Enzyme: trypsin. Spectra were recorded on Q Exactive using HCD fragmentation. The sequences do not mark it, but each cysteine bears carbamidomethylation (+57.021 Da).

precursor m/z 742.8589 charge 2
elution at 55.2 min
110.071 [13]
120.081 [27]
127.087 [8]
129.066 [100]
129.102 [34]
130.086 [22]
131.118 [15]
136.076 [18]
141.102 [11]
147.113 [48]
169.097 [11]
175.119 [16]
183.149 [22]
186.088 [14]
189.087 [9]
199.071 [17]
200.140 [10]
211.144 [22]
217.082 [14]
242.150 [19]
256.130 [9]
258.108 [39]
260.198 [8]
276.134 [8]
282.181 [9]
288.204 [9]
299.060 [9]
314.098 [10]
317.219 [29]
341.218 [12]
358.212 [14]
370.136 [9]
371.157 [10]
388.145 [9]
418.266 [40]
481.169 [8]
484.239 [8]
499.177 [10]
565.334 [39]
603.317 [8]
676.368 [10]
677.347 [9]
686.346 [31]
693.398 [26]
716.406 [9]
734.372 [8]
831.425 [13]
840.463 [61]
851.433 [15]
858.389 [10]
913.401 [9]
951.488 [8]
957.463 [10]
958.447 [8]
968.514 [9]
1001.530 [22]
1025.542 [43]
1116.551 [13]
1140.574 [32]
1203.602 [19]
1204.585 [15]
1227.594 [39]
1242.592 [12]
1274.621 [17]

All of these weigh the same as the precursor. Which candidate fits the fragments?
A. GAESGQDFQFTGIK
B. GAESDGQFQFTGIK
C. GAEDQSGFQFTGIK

GAESDGQFQFTGIK, option B. Count of matched b and y ions: 11 for A, 13 for B and 10 for C.

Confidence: 99%
Assigned peaks: 120.081 imm. F; 129.066 b2; 129.102 y1-H2O; 130.086 y1-NH3; 147.113 y1; 186.088 internal-GQ; 189.087 internal-ES-CO; 199.071 internal-ES-H2O; 217.082 internal-ES; 258.108 b3; 260.198 y2; 276.134 internal-QF; 317.219 y3; 388.145 internal-SDGQ; 418.266 y4; 499.177 b6-H2O; 565.334 y5; 676.368 y6-NH3; 693.398 y6; 840.463 y7; 951.488 y8-NH3; 968.514 y8; 1025.542 y9; 1140.574 y10; 1227.594 y11